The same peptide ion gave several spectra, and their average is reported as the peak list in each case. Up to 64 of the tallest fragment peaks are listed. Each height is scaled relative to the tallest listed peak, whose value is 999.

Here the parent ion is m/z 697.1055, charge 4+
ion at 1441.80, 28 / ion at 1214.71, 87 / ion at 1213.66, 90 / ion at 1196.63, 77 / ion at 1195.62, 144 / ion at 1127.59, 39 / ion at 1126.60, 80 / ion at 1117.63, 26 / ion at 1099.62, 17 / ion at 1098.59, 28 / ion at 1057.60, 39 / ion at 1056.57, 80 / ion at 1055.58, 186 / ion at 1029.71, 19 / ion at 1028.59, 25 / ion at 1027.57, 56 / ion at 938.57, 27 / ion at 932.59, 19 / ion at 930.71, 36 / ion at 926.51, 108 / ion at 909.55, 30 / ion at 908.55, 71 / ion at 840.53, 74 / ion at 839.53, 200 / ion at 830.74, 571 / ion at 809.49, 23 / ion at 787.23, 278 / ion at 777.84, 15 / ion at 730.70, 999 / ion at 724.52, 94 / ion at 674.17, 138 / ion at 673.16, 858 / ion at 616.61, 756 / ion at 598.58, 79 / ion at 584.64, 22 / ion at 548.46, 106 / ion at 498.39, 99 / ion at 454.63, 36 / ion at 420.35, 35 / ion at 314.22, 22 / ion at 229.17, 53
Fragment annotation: b2 = 229.17 | b7²⁺ = 420.35 | b4 = 498.39 | y4 = 548.46 | y10²⁺ = 616.61 | y11²⁺ = 673.16 | b6 = 724.52 | y12²⁺ = 730.70 | y13²⁺ = 787.23 | y14²⁺ = 830.74 | b7 = 839.53 | b7 13C = 840.53 | b8-H2O = 908.55 | b8 = 926.51 | y16²⁺ = 930.71 | y7 = 932.59 | a9 = 1027.57 | b9 = 1055.58 | b9 13C = 1056.57 | a10 = 1098.59 | y9-NH3 = 1117.63 | b10 = 1126.60 | b10 13C = 1127.59 | b11-H2O = 1195.62 | b11 = 1213.66 | b13 = 1441.80
Assignment: VERLPEDSEASIDLPSDDLRPYLR
Conf.: almost certain, 99%
PTMs: none
Elemental formula: C120H193N33O43
Calculated monoisotopic mass: 2784.3930 Da
Explained intensity: 89%
Cleavages seen: 13 of 23

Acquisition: The biological source of the sample is Zea mays. The data were collected using HCD fragmentation. The fragment scans are low resolution (about ±0.5 m/z).